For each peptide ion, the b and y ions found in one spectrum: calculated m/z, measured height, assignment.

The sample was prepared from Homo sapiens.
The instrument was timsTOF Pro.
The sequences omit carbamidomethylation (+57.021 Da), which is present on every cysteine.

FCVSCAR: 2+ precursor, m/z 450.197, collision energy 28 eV
246.156 12 y(2)
308.106 10 b(2)
406.187 13 y(3)
407.175 8 b(3)
493.219 52 y(4)
494.207 11 b(4)
592.287 100 y(5)
752.318 39 y(6)

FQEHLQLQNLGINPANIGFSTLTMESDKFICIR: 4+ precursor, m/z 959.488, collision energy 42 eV
288.203 47 y(2)
405.177 37 b(3)
448.234 94 y(3)
512.764 54 b(8)++
542.236 36 b(4)
561.318 67 y(4)
569.786 97 b(9)++
626.328 57 b(10)++
654.838 70 b(11)++
655.320 74 b(5)
700.339 96 y(11)++
708.386 55 y(5)
711.380 55 b(12)++
756.881 35 y(12)++
768.402 88 b(13)++
783.378 53 b(6)
807.405 26 y(13)++
836.481 87 y(6)
850.921 12 y(14)++
852.447 78 b(15)++
896.462 66 b(7)
909.468 77 b(16)++
924.455 28 y(15)++
951.508 60 y(7)
952.966 51 y(16)++
966.010 42 b(17)++
1009.508 35 y(17)++
1024.521 100 b(8)
1038.540 49 y(8)
1066.529 54 y(18)++
1068.055 42 b(19)++
1102.048 68 y(19)++
1111.571 29 b(20)++
1138.564 23 b(9)
1150.574 81 y(20)++
1167.583 24 y(9)
1207.596 52 y(21)++
1251.648 11 b(10)
1292.649 92 y(23)++
1308.670 10 b(11)
1349.191 30 y(24)++
1535.797 13 b(13)

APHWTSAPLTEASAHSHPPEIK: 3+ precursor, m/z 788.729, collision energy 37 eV
260.197 60 y(2)
306.156 54 b(3)
389.239 24 y(3)
424.706 45 b(8)++
472.751 32 y(8)++
481.248 29 b(9)++
486.292 29 y(4)
492.235 40 b(4)
531.772 42 b(10)++
551.786 25 y(10)++
583.345 100 y(5)
587.304 30 y(11)++
593.283 55 b(5)
596.293 41 b(11)++
651.826 29 y(12)++
680.315 15 b(6)
702.349 33 y(13)++
710.846 32 b(14)++
720.404 25 y(6)
751.352 52 b(7)
779.376 26 b(15)++
807.418 46 y(15)++
807.436 14 y(7)
822.892 34 b(16)++
842.936 28 y(16)++
848.405 30 b(8)
886.452 41 y(17)++
891.421 16 b(17)++
936.976 53 y(18)++
944.495 23 y(8)
961.489 16 b(9)
988.474 20 b(19)++
1015.532 28 y(9)
1030.016 61 y(19)++
1052.995 15 b(20)++
1062.537 29 b(10)
1098.545 24 y(20)++
1102.564 6 y(10)
1109.537 45 b(21)++
1173.601 53 y(11)
1191.579 39 b(11)
1302.644 23 y(12)

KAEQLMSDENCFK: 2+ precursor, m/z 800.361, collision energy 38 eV
329.182 84 b(3)
454.212 100 y(3)
457.241 100 b(4)
568.255 45 y(4)
570.325 33 b(5)
788.397 30 b(7)
899.356 49 y(7)
903.424 59 b(8)
1030.397 71 y(8)
1143.481 54 y(9)
1146.510 51 b(10)

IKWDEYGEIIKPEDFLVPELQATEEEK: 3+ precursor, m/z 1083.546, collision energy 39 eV
587.285 61 y(10)++
635.288 41 y(5)
766.896 55 y(13)++
835.398 29 b(6)
937.457 58 y(16)++
947.468 72 y(8)
989.004 75 b(16)++
1038.538 72 b(17)++
1076.511 100 y(9)
1087.064 59 b(18)++
1114.589 50 y(19)++
1134.547 47 b(9)
1151.586 43 b(19)++
1173.563 31 y(10)
1247.631 26 b(10)
1422.721 55 b(24)++